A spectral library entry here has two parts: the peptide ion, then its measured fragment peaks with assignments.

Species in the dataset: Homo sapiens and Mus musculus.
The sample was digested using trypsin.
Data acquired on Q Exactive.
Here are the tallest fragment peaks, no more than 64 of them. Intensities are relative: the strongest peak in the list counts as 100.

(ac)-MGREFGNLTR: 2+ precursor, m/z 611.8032
86.097(100) = immonium L/I
175.119(96) = y1
356.070(95)
355.069(88)
357.067(88)
136.075(62)
129.102(42)
146.063(42) = a1
239.095(42)
602.797(38) = precursor-18^2
237.123(35)
834.354(34) = b7
299.061(33)
1032.513(33) = y9-17
110.072(31)
707.384(31) = y6
174.058(31) = b1
178.053(31)
134.993(30)
836.435(26) = y7
560.315(25) = y5
120.081(25) = immonium F
104.053(25) = immonium M
158.092(24) = y1-17
210.025(20)
1048.476(19) = b9
197.103(18)
947.441(17) = b8
589.792(17)
241.091(16)
515.284(15)
265.961(15)
285.009(15)
919.447(15) = a8
112.087(15) = immonium R-17
907.409(15)
521.228(15)
259.140(15) = y2-17
1020.490(14) = a9
662.314(14)
636.253(14)
85.011(14)
301.059(14)
265.118(14)
101.071(13)
766.900(12)
516.224(12) = b4
387.180(12) = b3
594.285(12)
103.021(12)
115.087(11)
102.055(11) = immonium E
434.912(11)
663.333(11)
326.146(11)
920.433(11)
147.113(10)
91.058(10)
276.165(10) = y2
837.427(10)
113.071(10)
818.413(9) = y7-18
488.249(9) = y8-17^2
1066.495(9)
Chance of being right: 0.99

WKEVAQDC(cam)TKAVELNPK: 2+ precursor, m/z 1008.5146
722.872(100)
210.024(6)
244.165(4) = y2
444.224(3) = b3
1473.741(3) = y13
1772.865(2) = b15
851.424(2) = y15^2
999.504(2) = precursor-18^2
886.932(2) = b15^2
1701.853(2) = y15
1274.643(2) = y11
714.354(2)
298.153(2) = b2-17
358.207(2) = y3
915.473(1) = y16^2
246.155(1)
1159.606(1) = y10
1402.697(1) = y12
1199.601(1)
737.369(1) = y13^2
1658.800(1) = b14
315.180(1) = b2
178.052(1)
715.402(1)
Chance of being right: 0.99